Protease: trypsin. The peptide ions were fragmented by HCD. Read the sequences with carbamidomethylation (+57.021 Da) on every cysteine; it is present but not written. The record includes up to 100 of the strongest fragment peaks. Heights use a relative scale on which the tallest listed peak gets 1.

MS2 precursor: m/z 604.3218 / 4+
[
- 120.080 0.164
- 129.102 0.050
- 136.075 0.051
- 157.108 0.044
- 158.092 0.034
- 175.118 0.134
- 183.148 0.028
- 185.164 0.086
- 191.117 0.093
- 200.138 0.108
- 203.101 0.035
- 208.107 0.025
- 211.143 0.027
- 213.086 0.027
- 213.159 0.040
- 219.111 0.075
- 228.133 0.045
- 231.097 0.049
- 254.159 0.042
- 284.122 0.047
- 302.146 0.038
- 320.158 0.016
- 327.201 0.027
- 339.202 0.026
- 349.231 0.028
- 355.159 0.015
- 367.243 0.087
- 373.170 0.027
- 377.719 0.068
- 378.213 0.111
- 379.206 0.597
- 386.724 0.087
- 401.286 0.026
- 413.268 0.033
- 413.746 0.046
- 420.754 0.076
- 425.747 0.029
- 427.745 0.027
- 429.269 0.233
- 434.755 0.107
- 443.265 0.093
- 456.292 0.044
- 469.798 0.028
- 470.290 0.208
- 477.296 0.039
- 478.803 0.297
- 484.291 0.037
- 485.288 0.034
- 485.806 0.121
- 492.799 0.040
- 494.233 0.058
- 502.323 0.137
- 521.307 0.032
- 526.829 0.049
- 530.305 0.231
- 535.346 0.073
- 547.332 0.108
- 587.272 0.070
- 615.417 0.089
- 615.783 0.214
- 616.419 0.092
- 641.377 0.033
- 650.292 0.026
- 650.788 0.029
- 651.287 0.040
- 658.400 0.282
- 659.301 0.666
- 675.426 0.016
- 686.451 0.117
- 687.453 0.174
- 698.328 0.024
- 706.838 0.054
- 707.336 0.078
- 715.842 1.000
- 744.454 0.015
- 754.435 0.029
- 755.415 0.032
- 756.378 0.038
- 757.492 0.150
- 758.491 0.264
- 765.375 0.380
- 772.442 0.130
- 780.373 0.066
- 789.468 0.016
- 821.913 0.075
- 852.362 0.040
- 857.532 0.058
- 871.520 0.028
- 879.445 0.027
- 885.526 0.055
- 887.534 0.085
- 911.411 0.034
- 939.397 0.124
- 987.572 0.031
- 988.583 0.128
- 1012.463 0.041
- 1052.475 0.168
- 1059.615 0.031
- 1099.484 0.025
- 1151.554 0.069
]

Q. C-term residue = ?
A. R = arginine.

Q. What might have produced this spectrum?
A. RPLYKNIVLSGGSTMFRDFGR
Probability correct: 99%
Lower-ranked matches: none close

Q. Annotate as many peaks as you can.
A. immonium F = 120.080; immonium Y = 136.075; y1-H2O = 157.108; y1-NH3 = 158.092; y1 = 175.118; PL-CO internal = 183.148; IV-CO internal = 185.164; NI-CO internal = 200.138; PL internal = 211.143; IV internal = 213.159; NI internal = 228.133; b2 = 254.159; NIV internal = 327.201; b3-H2O = 349.231; b3 = 367.243; b6-H2O²⁺ = 377.719; b6-NH3²⁺ = 378.213; y3 = 379.206; b6²⁺ = 386.724; b7-NH3²⁺ = 434.755; b7²⁺ = 443.265; b8-NH3²⁺ = 484.291; b8²⁺ = 492.799; y4 = 494.233; b4 = 530.305; y10²⁺ = 587.272; y11²⁺ = 615.783; b5-NH3 = 641.377; y12-H2O²⁺ = 650.292; y12-NH3²⁺ = 650.788; y12-NH3²⁺ iso1 = 651.287; b5 = 658.400; y12²⁺ = 659.301; y13-H2O²⁺ = 706.838; y13-H2O²⁺ iso1 = 707.336; y13²⁺ = 715.842; b6-H2O = 754.435; b6-NH3 = 755.415; y14²⁺ = 765.375; b6 = 772.442; y6-NH3 = 780.373; y15²⁺ = 821.913; a7 = 857.532; b7 = 885.526; y7-NH3 = 911.411; y8-NH3 = 1012.463; y9-NH3 = 1099.484

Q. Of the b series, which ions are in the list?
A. b2, b3, b4, b5, b6, b7 and b8.

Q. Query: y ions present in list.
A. y1, y3, y4, y10, y11, y12, y13, y14 and y15.

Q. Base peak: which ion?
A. m/z 715.842: y13²⁺, the last 13 residues (LSGGSTMFRDFGR), charge 2+.